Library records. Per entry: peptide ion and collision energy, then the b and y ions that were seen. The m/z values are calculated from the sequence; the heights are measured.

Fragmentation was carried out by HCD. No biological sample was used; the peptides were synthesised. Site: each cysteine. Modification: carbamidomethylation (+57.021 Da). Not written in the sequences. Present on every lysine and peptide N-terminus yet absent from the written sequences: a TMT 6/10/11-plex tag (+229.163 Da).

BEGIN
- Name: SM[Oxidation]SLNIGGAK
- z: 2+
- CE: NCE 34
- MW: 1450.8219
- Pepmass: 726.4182
m/z       INTENSITY Ion
1135.634  2         y9
1076.561  6         b9
1005.524  2         b8
988.599   16        y8
948.502   5         b7
901.567   18        y7
891.481   14        b6
788.483   37        y6
778.397   20        b5
674.440   33        y5
664.354   10        b4
561.356   100       y4
551.270   9         b3
504.334   26        y3
464.238   11        b2
447.313   14        y2
376.276   45        y1
317.202   33        b1
END

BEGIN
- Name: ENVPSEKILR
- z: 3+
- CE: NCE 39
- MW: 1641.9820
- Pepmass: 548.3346
m/z       INTENSITY Ion
1170.741  2         y8
1071.672  21        y7
974.620   2         y6
885.452   6         b6
734.942   38        b9++
678.400   39        b8++
669.377   3         b4
642.896   19        y9++
621.858   62        b7++
585.874   12        y8++
572.324   61        b3
536.340   50        y7++
487.813   2         y6++
473.256   66        b2
444.297   2         y5++
401.287   5         y3
379.776   30        y4++
359.213   24        b1
288.203   7         y2
175.119   100       y1
END

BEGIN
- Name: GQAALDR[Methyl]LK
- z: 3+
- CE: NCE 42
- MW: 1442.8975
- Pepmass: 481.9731
m/z       INTENSITY Ion
1029.662  8         y7
785.435   58        b6
670.409   25        b5
557.324   100       b4
515.335   9         y7++
489.360   92        y2
486.287   85        b3
479.816   6         y6++
478.280   12        b7++
415.250   69        b2
376.276   86        y1
330.242   57        y3++
287.192   21        b1
END

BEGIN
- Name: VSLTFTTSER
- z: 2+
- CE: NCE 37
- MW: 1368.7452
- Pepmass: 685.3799
m/z       INTENSITY Ion
1195.641  16        b9
1066.598  5         b8
1041.521  64        y9
979.566   8         b7
954.489   13        y8
878.518   21        b6
841.405   21        y7
777.471   32        b5
740.357   12        y6
630.402   59        b4
593.289   10        y5
529.355   33        b3
492.241   9         y4
416.271   40        b2
391.194   9         y3
329.239   56        b1
304.162   9         y2
175.119   100       y1
END

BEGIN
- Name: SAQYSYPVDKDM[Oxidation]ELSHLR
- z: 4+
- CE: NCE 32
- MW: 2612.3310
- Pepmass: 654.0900
m/z       INTENSITY Ion
1049.527  1         y15++
1016.483  2         y8
967.996   4         y14++
930.466   8         b12++
929.457   17        b6
924.480   9         y13++
901.456   7         y7
842.948   100       y12++
794.422   11        y11++
766.393   42        b5
754.421   3         y6
744.888   13        y10++
687.374   9         y9++
679.361   22        b4
625.378   5         y5
616.656   6         y13+++
562.301   47        y12+++
516.298   43        b3
512.294   5         y4
496.927   2         y10+++
425.262   2         y3
388.239   7         b2
288.203   1         y2
175.119   5         y1
END

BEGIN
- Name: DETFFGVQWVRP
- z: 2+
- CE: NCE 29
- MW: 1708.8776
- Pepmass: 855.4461
m/z       INTENSITY Ion
1365.695  15        y11
1339.652  10        b9
1236.652  21        y10
1153.573  34        b8
1135.605  14        y9
1025.514  21        b7
988.536   13        y8
926.446   21        b6
869.424   21        b5
841.468   26        y7
797.914   100       b11++
784.446   7         y6
722.356   21        b4
685.378   8         y5
575.287   18        b3
557.319   13        y4
474.240   29        b2
345.197   37        b1
272.172   11        y2
END

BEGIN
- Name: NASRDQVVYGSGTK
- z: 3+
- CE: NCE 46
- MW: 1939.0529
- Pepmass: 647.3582
m/z       INTENSITY Ion
940.530   17        y7
901.469   19        b6
841.462   60        y6
773.410   45        b5
678.398   79        y5
631.838   14        b9++
621.377   35        y4
550.307   17        b8++
534.345   35        y3
502.282   49        b3
500.772   24        b7++
477.323   23        y2
451.238   79        b6++
415.250   51        b2
387.209   100       b5++
376.276   70        y1
344.213   42        b1
329.695   12        b4++
END

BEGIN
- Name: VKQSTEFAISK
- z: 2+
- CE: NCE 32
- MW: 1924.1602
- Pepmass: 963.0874
m/z       INTENSITY Ion
1596.936  20        y10
1462.867  32        b9
1349.783  35        b8
1278.746  16        b7
1131.677  29        b6
1111.620  30        y8
1002.635  13        b5
814.555   31        b3
798.972   54        y10++
794.497   27        y5
775.453   16        b10++
731.937   18        b9++
686.497   35        b2
675.395   48        b8++
647.429   21        y4
576.392   36        y3
463.308   100       y2
376.276   78        y1
329.239   30        b1
END

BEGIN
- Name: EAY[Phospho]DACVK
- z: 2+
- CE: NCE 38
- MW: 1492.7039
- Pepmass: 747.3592
m/z       INTENSITY Ion
1135.506  22        y7
1118.443  26        b7
1019.374  18        b6
859.344   20        b5
821.439   20        y5
788.307   67        b4
706.412   65        y4
673.280   14        b3
635.375   25        y3
475.344   20        y2
430.250   29        b2
376.276   100       y1
359.213   70        b1
END

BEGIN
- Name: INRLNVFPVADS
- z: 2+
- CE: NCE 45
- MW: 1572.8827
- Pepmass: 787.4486
m/z       INTENSITY Ion
1086.662  23        b7
939.594   28        b6
840.525   87        b5
734.927   5         b11++
726.482   15        b4
641.895   8         b9++
613.398   26        b3
592.361   59        b8++
543.835   100       b7++
488.235   15        y5
470.301   77        b6++
457.297   41        b2
343.254   64        b1
221.077   36        y2
106.050   18        y1
END

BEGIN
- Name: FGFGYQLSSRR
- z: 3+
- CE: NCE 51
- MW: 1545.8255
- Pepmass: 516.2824
m/z       INTENSITY Ion
929.472   1         b6
801.413   4         b5
638.350   60        b4
618.368   2         y5
581.328   54        b3
505.284   4         y4
434.260   100       b2
418.252   2         y3
377.239   43        b1
331.220   2         y2
309.688   1         y5++
253.146   1         y4++
209.630   2         y3++
175.119   98        y1
166.114   1         y2++
END

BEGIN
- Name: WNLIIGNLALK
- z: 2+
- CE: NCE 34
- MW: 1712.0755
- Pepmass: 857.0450
m/z       INTENSITY Ion
1337.814  13        b10
1297.840  26        y10
1224.730  23        b9
1183.798  13        y9
1153.693  16        b8
1070.714  33        y8
1040.609  18        b7
957.629   77        y7
926.566   11        b6
869.545   61        b5
844.545   99        y6
787.524   17        y5
756.461   100       b4
673.481   15        y4
643.377   71        b3
560.397   33        y3
530.292   49        b2
489.360   40        y2
416.250   46        b1
376.276   68        y1
END

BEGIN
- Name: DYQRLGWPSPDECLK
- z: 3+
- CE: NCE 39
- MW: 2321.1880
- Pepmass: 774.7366
m/z       INTENSITY Ion
1544.770  3         b11
1332.690  3         b9
1174.598  16        y8
1148.605  10        b7
1077.545  10        y7
990.513   37        y6
989.506   15        y14++
962.526   10        b6
917.425   7         b13++
893.460   16        y5
837.410   7         b12++
792.420   4         b4
778.433   41        y4
772.888   40        b11++
666.849   11        b9++
649.390   32        y3
636.319   15        b3
623.333   8         b8++
587.802   5         y8++
574.806   16        b7++
539.276   4         y7++
508.260   18        b2
495.760   22        y6++
489.360   40        y2
481.766   14        b6++
396.714   22        b4++
376.276   100       y1
345.197   53        b1
END

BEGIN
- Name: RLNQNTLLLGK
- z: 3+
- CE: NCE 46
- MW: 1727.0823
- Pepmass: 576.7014
m/z       INTENSITY Ion
1069.632  8         b7
956.547   14        b6
855.500   14        b5
772.549   4         y5
741.457   9         b4
659.465   31        y4
613.398   14        b3
546.381   66        y3
535.319   9         b7++
499.355   3         b2
478.777   40        b6++
433.297   100       y2
428.254   52        b5++
386.271   11        b1
376.276   27        y1
371.232   15        b4++
307.203   12        b3++
193.639   8         b1++
END